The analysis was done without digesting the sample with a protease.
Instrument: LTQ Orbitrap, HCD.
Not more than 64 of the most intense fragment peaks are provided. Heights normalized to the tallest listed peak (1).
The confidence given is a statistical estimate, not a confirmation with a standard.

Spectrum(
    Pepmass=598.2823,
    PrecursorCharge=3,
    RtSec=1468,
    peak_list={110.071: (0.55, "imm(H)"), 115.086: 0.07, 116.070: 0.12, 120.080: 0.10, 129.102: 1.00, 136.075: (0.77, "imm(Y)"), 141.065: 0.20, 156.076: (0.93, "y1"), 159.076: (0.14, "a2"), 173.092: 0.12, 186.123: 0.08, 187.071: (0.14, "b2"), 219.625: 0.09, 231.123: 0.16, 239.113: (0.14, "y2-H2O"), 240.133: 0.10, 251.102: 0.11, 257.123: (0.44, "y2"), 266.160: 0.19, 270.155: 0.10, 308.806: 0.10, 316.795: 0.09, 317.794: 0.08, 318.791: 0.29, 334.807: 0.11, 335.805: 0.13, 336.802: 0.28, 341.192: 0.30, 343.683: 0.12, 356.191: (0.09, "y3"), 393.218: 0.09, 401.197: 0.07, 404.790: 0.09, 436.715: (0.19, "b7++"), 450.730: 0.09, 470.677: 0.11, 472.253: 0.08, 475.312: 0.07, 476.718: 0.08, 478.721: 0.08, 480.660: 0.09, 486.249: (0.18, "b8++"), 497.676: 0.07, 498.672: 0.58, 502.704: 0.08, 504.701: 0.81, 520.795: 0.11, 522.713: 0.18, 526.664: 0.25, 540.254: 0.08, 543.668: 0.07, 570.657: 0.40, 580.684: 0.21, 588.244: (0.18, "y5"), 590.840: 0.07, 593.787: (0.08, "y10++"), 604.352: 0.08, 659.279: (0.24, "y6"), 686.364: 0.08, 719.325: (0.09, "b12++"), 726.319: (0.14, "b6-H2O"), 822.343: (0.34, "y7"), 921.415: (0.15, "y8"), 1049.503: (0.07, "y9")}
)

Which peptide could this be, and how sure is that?
ADYEKHKVYACEVTH (99%)

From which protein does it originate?
Immunoglobulin kappa constant (IGKC, P01834), residues 77 to 91; number of other genes with the same peptide: 1.

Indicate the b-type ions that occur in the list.
b2, b7, b8 and b12.

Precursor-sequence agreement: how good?
The error is 0.0 ppm, given a calculated m/z of 598.2823.